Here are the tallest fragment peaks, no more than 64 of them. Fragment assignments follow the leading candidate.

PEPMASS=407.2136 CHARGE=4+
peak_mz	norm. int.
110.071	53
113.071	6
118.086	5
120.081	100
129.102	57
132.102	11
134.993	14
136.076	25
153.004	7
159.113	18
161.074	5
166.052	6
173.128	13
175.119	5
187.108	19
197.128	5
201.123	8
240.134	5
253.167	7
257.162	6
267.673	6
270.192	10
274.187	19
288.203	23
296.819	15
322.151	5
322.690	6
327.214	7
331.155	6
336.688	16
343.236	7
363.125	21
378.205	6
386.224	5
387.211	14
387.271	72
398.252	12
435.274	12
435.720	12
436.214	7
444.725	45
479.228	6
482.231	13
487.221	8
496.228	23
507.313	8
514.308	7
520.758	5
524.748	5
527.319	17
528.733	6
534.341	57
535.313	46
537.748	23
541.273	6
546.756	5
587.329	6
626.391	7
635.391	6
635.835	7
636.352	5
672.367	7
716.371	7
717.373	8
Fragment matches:
118.086 y(1)
274.187 y(2)
387.271 y(3)
534.341 y(4)
267.673 y(4)²⁺
635.391 y(5)
327.214 b(3)
398.252 b(4)
535.313 b(5)
672.367 b(6)
336.688 b(6)²⁺
387.211 b(7)²⁺
444.725 b(8)²⁺
296.819 b(8)³⁺
496.228 b(9)²⁺
331.155 b(9)³⁺
546.756 b(10)²⁺
257.162 y(2)-NH3
378.205 b(7)-H2O²⁺
435.720 b(8)-H2O²⁺
436.214 b(8)-NH3²⁺
487.221 b(9)-H2O²⁺
537.748 b(10)-H2O²⁺
507.313 a(5)
270.192 int(IR)
110.071 imm H
120.081 imm F
Top candidate: RAVAHHTDCTFIRV (firm, 99%)
Bonds covered: 11 of 13
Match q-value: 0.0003
Protein's organism: Homo sapiens
Measured neutral mass: 1624.825 Da

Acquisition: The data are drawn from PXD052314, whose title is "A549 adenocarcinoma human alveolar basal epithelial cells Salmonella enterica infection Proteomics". Species listed for the study: Escherichia coli and Homo sapiens. Experimental condition: strain: A549; material: cells. The peptides under study were measured in the absence of a protease digestion step. Instrument and fragmentation method: Orbitrap Exploris 480, HCD.